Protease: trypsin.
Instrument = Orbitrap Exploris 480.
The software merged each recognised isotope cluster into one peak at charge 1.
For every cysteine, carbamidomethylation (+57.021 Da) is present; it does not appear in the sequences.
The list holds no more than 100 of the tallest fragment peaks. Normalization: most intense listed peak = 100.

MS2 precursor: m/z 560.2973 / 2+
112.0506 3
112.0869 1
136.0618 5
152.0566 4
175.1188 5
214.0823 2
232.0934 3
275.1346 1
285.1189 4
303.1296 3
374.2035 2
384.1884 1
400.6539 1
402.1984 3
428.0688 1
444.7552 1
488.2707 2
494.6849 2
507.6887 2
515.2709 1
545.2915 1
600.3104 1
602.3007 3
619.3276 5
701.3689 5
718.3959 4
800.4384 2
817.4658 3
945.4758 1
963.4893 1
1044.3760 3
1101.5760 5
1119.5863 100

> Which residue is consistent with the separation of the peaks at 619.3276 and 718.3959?
The two peaks differ by 99.0683; this matches valine (V), residue mass 99.0684.

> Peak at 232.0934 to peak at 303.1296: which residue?
The step is 71.0362; alanine (A) has residue mass 71.0371 and matches it.

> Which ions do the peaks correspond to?
| m/z | ion |
|---|---|
| 175.1188 | y1 |
| 619.3276 | y6 |
| 718.3959 | y7 |
| 817.4658 | y8 |
| 444.7552 | y9++ |
| 488.2707 | y10++ |
| 232.0934 | b3 |
| 303.1296 | b4 |
| 402.1984 | b5 |
| 945.4758 | b11 |
| 515.2709 | y5-NH3 |
| 602.3007 | y6-NH3 |
| 701.3689 | y7-NH3 |
| 800.4384 | y8-NH3 |
| 214.0823 | b3-H2O |
| 285.1189 | b4-H2O |
| 384.1884 | b5-H2O |
| 275.1346 | a4 |
| 374.2035 | a5 |
| 1119.5863 | prec |
| 112.0869 | imm R-NH3 |

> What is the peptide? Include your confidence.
{"SGSAVVSGGSRR": "99%"}